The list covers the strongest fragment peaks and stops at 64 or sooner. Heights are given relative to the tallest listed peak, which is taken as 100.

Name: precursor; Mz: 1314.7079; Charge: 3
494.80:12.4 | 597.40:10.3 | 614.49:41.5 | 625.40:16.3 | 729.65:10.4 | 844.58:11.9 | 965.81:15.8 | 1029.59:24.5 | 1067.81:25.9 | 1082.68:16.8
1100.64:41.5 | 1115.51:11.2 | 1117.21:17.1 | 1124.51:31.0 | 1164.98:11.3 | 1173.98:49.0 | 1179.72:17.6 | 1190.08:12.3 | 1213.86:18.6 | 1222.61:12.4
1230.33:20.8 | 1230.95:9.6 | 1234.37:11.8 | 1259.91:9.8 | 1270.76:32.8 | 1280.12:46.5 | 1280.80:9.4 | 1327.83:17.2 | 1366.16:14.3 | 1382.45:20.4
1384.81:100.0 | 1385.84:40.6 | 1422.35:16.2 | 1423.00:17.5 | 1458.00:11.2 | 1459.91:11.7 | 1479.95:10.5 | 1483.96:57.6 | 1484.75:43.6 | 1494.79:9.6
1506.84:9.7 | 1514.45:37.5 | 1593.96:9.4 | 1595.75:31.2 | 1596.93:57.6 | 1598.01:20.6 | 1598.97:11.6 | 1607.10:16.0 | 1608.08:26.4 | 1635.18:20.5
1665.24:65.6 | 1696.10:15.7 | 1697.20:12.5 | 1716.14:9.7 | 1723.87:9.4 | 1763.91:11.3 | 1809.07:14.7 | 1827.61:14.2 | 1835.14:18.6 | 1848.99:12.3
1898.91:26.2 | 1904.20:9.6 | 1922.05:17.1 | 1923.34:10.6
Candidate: (cam)-VAVAGGIKPDTIKDIVAESPDLVIVGGGIANADDPVEAAK
Confidence in the match: possible
Other candidates: VAVAGGIK(cam)PDTIKDIVAESPDLVIVGGGIANADDPVEAAK - unlikely
The site of the modification is ambiguous.
Measured neutral mass: 3941.102 Da
Annotation for the leading candidate: 614.49 y6, 625.40 b7, 729.65 y7, 844.58 y8, 965.81 b10, 1029.59 y10, 1067.81 b21^2, 1082.68 y11-H2O, 1100.64 y11, 1124.51 b22^2, 1164.98 b23-H2O^2, 1173.98 b23^2, 1179.72 b12, 1213.86 y12, 1230.33 b24^2, 1270.76 y13, 1280.12 b25^2, 1327.83 y14, 1382.45 y28^2, 1384.81 y15, 1385.84 y15 iso1, 1423.00 b14, 1483.96 y16, 1514.45 b31^2, 1595.75 y32^2, 1596.93 y17, 1598.01 y17 iso1, 1607.10 a16, 1635.18 b16, 1665.24 b34^2, 1696.10 y18, 1697.20 y18 iso1, 1716.14 y34^2, 1809.07 y19, 1827.61 b37^2, 1835.14 b18, 1898.91 b39^2, 1904.20 b19-H2O, 1922.05 b19

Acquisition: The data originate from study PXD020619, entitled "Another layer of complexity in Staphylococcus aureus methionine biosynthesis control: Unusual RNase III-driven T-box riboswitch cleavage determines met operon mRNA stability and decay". The biological material was derived from Staphylococcus aureus subsp. aureus str. Newman. Sample conditions: strain: Newman; material: cells; medium: chemically defined medium without methionine; treatment: methionine addition after methionine deprivation; dose: 10 mM methionine; time: 240 min after methionine addition; method: Orbitrap Elite, label-free. Proteins were subjected to digestion with trypsin. Fragmentation type: CID. Fragment tolerance: 0.5 m/z.